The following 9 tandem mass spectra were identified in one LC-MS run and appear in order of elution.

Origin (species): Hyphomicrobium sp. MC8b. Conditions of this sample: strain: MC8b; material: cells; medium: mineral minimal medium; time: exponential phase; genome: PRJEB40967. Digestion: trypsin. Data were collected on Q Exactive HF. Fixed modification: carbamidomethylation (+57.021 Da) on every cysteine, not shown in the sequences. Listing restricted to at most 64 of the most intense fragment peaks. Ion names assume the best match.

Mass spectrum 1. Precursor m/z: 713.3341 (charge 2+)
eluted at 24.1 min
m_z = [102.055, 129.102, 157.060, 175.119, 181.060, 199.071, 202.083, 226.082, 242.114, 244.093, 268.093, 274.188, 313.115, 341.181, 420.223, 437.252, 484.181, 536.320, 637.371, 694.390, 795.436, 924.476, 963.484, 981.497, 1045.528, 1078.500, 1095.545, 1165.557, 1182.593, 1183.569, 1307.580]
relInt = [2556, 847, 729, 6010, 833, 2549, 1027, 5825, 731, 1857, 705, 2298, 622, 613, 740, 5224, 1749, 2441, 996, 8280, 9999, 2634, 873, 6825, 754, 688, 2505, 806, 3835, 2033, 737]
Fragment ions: {"a1": 102.055, "y1": 175.119, "internal NS": 202.083, "b2-H2O": 226.082, "b2": 244.093, "y2": 274.188, "b3-H2O": 313.115, "y3-NH3": 420.223, "y3": 437.252, "b5-H2O": 484.181, "y4": 536.320, "y5": 637.371, "y6": 694.390, "y7": 795.436, "y8": 924.476, "y9-H2O": 963.484, "y9": 981.497, "y10": 1095.545, "y11-NH3": 1165.557}
Proposed peptides:
#1 ENSNGETGTVYVR | 99%
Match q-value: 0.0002

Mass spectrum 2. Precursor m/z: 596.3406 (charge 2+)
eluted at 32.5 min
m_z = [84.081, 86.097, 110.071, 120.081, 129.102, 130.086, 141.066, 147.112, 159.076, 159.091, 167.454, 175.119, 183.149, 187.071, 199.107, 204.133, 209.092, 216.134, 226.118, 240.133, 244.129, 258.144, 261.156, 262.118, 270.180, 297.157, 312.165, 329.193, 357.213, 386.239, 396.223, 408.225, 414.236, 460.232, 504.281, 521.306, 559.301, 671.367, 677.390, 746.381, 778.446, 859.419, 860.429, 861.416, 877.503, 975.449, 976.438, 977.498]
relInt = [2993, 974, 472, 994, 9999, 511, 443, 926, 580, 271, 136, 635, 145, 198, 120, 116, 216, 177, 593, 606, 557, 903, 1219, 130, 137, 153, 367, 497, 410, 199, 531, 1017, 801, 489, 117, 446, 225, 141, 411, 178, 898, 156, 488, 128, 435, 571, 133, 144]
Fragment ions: {"imm. K-NH3": 84.081, "imm. L/I": 86.097, "imm. F": 120.081, "y1-H2O": 129.102, "y1-NH3": 130.086, "y1": 147.112, "a2": 159.076, "b2": 187.071, "y2-NH3": 244.129, "b5(2+)": 258.144, "y2": 261.156, "internal GVI": 270.180, "b3-H2O": 297.157, "internal EKV": 357.213, "a4": 386.239, "b4-H2O": 396.223, "y3": 408.225, "b4": 414.236, "y4-NH3": 504.281, "y4": 521.306, "b7": 671.367, "y6": 677.390, "y7": 778.446, "y8": 877.503}
Proposed peptides:
#1 GEKVTGVIFNK | 99%
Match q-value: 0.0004

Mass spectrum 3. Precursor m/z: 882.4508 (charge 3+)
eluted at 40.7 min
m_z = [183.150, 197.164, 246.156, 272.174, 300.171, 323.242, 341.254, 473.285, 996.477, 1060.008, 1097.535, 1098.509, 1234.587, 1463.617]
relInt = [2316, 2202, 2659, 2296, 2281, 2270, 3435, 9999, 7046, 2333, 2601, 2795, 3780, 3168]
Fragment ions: {"y2": 246.156, "internal IW-CO": 272.174, "internal IW": 300.171, "b3-H2O": 323.242, "b3": 341.254, "y4": 473.285, "y9": 996.477, "y19(2+)": 1060.008, "y10": 1097.535, "y11": 1234.587}
Proposed peptides:
#1 KVIWIDEGLKNDHTDGHVDNIAR | 90%
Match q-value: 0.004

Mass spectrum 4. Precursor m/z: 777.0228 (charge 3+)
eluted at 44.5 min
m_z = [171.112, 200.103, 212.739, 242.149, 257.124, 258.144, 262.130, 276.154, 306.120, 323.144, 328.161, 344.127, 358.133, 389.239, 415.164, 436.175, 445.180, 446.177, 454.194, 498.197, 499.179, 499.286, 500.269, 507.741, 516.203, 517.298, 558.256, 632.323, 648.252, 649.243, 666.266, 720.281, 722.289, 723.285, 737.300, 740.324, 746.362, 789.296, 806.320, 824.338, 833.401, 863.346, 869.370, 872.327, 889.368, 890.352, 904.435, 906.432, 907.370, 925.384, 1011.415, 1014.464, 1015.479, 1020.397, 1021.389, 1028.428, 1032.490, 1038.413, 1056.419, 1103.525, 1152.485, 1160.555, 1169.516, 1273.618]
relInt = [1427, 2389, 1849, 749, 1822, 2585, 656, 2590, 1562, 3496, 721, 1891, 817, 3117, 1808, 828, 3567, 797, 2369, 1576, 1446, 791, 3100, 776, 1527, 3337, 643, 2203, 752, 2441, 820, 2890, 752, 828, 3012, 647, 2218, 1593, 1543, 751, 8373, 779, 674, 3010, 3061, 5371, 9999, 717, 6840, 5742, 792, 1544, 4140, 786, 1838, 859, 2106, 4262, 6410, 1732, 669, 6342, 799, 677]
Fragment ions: {"internal IG": 171.112, "internal AQ": 200.103, "internal QL": 242.149, "internal GAQ": 257.124, "y2-H2O": 258.144, "y2": 276.154, "b3-NH3": 306.120, "b3": 323.144, "internal GAQA": 328.161, "internal PMD": 344.127, "internal NDQ": 358.133, "y3": 389.239, "internal PMDA": 415.164, "b9-H2O(2+)": 454.194, "y4-H2O": 499.286, "y4-NH3": 500.269, "y9-H2O(2+)": 507.741, "y4": 517.298, "y5": 632.323, "b6-H2O": 648.252, "b6-NH3": 649.243, "b6": 666.266, "b7-NH3": 720.281, "b7": 737.300, "b15-NH3(2+)": 740.324, "y6": 746.362, "b8-H2O": 806.320, "b8": 824.338, "y7": 833.401, "y8": 904.435, "b9-H2O": 907.370, "b9": 925.384, "y9-NH3": 1015.479, "a10": 1028.428, "y9": 1032.490, "b10-H2O": 1038.413, "b10": 1056.419, "y10": 1103.525, "b11-NH3": 1152.485, "y11": 1160.555, "b11": 1169.516, "y12": 1273.618}
Proposed peptides:
#1 QGHPMDASTMIGAQASNDQLEK | 99%
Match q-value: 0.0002

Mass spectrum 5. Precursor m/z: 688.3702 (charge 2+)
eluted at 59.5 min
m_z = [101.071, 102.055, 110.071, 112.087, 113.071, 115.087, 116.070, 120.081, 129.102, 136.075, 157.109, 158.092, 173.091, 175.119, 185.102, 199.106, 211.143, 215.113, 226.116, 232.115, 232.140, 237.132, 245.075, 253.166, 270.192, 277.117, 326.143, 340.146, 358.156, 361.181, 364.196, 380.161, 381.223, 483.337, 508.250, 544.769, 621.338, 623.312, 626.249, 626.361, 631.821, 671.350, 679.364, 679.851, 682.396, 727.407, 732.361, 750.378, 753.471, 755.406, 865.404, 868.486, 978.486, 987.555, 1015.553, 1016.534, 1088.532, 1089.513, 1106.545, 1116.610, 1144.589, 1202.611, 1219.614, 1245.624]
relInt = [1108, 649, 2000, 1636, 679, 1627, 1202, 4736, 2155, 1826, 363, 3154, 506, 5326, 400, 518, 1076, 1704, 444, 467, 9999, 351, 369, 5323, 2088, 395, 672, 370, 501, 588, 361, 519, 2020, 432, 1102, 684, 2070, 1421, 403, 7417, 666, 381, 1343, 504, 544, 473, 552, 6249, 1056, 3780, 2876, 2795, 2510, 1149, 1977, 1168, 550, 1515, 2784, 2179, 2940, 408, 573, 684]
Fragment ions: {"imm. Q": 101.071, "imm. E": 102.055, "imm. R-NH3": 112.087, "imm. F": 120.081, "y1-H2O": 157.109, "y1-NH3": 158.092, "y1": 175.119, "y2-NH3": 215.113, "y2": 232.140, "internal DE": 245.075, "b2-NH3": 253.166, "b2": 270.192, "internal FE": 277.117, "y3": 361.181, "b3-NH3": 381.223, "y4": 508.250, "y9-H2O(2+)": 544.769, "y5": 621.338, "y10-NH3(2+)": 623.312, "b5": 626.361, "y10(2+)": 631.821, "p-H2O(2+)": 679.364, "p-NH3(2+)": 679.851, "a6": 727.407, "y6-H2O": 732.361, "y6": 750.378, "b6": 755.406, "y7": 865.404, "b7": 868.486, "y8": 978.486, "a8": 987.555, "b8": 1015.553, "y9-H2O": 1088.532, "y9-NH3": 1089.513, "y9": 1106.545, "a9": 1116.610, "b9": 1144.589, "y10-NH3": 1245.624}
Proposed peptides:
#1 LRQLDELFEGR | 99%
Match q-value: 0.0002

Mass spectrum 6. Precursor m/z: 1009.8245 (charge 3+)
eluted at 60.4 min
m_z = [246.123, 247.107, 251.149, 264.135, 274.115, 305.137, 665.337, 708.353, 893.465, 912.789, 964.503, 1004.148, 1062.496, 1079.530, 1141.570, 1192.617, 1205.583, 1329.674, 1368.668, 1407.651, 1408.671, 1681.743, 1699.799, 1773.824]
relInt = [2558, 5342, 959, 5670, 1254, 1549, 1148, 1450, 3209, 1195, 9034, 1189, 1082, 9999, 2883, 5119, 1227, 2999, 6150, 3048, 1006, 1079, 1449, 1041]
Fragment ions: {"internal HI": 251.149, "a2": 264.135, "b2-H2O": 274.115, "y12(2+)": 665.337, "y6": 708.353, "y8": 893.465, "y24(3+)": 912.789, "y9": 964.503, "p-NH3(3+)": 1004.148, "y10-NH3": 1062.496, "y10": 1079.530, "y20(2+)": 1141.570, "y11": 1192.617, "y12": 1329.674, "y24(2+)": 1368.668}
Proposed peptides:
#1 QYPIEDYRNFGIMAHIDAGKTTTTER | 90%
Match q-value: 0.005

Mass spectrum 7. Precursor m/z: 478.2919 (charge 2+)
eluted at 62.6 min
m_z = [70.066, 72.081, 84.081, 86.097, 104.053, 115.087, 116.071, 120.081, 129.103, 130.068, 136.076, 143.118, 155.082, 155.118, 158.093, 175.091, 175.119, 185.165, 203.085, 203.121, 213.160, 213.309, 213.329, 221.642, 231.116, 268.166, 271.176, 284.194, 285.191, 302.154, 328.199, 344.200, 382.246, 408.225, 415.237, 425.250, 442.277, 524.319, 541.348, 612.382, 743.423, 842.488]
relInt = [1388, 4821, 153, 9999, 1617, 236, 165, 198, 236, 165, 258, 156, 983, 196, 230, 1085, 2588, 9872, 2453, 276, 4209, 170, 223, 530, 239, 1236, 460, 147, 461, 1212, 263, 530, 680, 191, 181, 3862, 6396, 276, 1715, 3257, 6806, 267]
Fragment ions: {"imm. P": 70.066, "imm. V": 72.081, "imm. L/I": 86.097, "imm. M": 104.053, "internal PG": 155.082, "y1-NH3": 158.093, "internal MA-CO": 175.091, "y1": 175.119, "a2": 185.165, "internal MA": 203.085, "internal VM-CO": 203.121, "b2": 213.160, "y4(2+)": 221.642, "internal VM": 231.116, "internal AVP": 268.166, "y5(2+)": 271.176, "internal VMA": 302.154, "y3-NH3": 328.199, "b3": 344.200, "b4": 415.237, "y4-NH3": 425.250, "y4": 442.277, "y5-NH3": 524.319, "y5": 541.348, "y6": 612.382, "y7": 743.423, "y8": 842.488}
Proposed peptides:
#1 LVMAVPGLR | 99%
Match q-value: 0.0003

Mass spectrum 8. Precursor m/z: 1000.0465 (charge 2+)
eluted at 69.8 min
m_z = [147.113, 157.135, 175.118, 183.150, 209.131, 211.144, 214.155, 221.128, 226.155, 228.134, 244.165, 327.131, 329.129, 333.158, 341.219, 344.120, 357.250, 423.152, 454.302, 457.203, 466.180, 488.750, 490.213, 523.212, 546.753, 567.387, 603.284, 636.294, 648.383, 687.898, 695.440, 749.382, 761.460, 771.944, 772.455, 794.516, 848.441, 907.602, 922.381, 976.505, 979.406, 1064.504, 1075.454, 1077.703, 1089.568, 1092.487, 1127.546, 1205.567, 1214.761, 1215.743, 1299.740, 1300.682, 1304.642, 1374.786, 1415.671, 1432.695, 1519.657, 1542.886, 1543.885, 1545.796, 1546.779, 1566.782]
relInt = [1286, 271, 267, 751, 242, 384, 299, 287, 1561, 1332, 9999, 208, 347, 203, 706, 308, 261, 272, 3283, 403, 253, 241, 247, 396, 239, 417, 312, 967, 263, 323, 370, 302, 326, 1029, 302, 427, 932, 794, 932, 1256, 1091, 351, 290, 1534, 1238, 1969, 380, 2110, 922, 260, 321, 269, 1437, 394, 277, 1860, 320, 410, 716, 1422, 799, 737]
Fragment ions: {"y1": 147.113, "internal LP-CO": 183.150, "internal LP": 211.144, "y2-H2O": 226.155, "b2": 228.134, "y2": 244.165, "internal NDP": 327.131, "internal PAC": 329.129, "internal LVQ": 341.219, "internal NND": 344.120, "y3": 357.250, "y4": 454.302, "b4": 457.203, "b9(2+)": 490.213, "b10(2+)": 546.753, "y5": 567.387, "b11(2+)": 603.284, "internal PACHGI": 636.294, "y12(2+)": 687.898, "y6": 695.440, "y14(2+)": 771.944, "y7": 794.516, "y8": 907.602, "b8": 922.381, "b9": 979.406, "b10-NH3": 1075.454, "y10": 1077.703, "b10": 1092.487, "b11": 1205.567, "y11": 1214.761, "b12": 1304.642, "y12": 1374.786, "b13-NH3": 1415.671, "b13": 1432.695, "y14": 1542.886, "y14 isotope": 1543.885, "b14": 1545.796}
Proposed peptides:
#1 LNNDPACHGILVQLPLPK | 99%
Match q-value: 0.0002

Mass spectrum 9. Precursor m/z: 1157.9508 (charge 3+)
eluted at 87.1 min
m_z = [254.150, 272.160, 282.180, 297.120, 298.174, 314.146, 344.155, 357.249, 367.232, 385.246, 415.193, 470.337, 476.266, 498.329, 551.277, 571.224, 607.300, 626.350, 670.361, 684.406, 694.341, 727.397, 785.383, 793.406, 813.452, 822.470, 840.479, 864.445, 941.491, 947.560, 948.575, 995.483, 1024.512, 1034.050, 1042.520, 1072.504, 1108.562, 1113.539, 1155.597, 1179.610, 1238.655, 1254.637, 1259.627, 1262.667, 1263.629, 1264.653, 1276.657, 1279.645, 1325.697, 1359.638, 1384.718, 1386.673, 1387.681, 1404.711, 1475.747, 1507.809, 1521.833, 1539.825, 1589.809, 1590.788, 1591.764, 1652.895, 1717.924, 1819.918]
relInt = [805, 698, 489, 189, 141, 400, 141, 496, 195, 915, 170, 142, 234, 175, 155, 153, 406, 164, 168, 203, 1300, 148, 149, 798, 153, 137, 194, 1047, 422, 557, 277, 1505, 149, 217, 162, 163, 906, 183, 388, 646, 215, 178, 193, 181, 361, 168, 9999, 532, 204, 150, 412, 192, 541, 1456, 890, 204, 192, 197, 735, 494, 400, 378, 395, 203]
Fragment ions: {"b3-H2O": 254.150, "b3": 272.160, "internal PAL": 282.180, "internal NAQ": 314.146, "a4": 357.249, "b4-H2O": 367.232, "b4": 385.246, "a5": 470.337, "y4": 476.266, "b5": 498.329, "y5": 607.300, "b6": 684.406, "y6": 694.341, "y7": 793.406, "b7": 813.452, "y8": 864.445, "y9": 995.483, "y10": 1108.562, "y11": 1179.610, "y12-NH3": 1259.627, "y12": 1276.657, "b12": 1325.697, "y13-NH3": 1387.681, "y13": 1404.711, "y14": 1475.747, "b14-H2O": 1521.833, "b14": 1539.825, "y15": 1589.809, "b15": 1652.895, "y17": 1819.918}
Proposed peptides:
#1 LSAIIWEGPKETLTLTENAQPALMAVSMAVMR | 90%